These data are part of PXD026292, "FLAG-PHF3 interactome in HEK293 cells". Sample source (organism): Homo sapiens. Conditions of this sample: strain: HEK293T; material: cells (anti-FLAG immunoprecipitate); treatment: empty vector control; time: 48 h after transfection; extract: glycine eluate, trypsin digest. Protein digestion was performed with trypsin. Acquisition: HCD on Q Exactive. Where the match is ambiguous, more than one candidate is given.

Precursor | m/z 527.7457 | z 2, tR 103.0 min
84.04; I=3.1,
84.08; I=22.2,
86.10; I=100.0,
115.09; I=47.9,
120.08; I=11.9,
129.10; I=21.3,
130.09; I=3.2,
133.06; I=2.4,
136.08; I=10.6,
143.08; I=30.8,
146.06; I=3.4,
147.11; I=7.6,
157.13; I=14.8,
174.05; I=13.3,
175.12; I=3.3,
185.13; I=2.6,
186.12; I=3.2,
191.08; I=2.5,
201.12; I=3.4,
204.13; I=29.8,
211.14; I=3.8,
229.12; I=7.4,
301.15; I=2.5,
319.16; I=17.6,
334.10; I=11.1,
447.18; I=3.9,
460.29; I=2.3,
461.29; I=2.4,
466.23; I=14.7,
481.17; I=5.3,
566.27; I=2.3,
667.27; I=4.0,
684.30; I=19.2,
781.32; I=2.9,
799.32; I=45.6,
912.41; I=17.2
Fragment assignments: {"147.11": "y1 +K", "204.13": "y2 +G", "319.16": "y3 +D", "466.23": "y4 +F", "684.30": "y5 +W[Dioxidation]", "799.32": "y6 +D", "912.41": "y7 +I", "143.08": "b2 +AA", "129.10": "y1-H2O", "130.09": "y1-NH3", "186.12": "y2-H2O", "301.15": "y3-H2O", "667.27": "y5-NH3", "781.32": "y6-H2O", "115.09": "a2", "157.13": "int AI-CO", "185.13": "int AI", "201.12": "int ID-CO", "229.12": "int ID", "334.10": "int DW[Dioxidation]", "447.18": "int IDW[Dioxidation]", "481.17": "int DW[Dioxidation]F", "84.08": "imm(K-NH3)", "86.10": "imm(L/I)", "120.08": "imm(F)"}
ID: AAIDW[Dioxidation]FDGK
Est. probability: 0.90
Chemical formula: C48H67N11O16
Theoretical neutral mass: 1053.4767 Da
Intensity explained: 90%
Order not shown by the fragments: none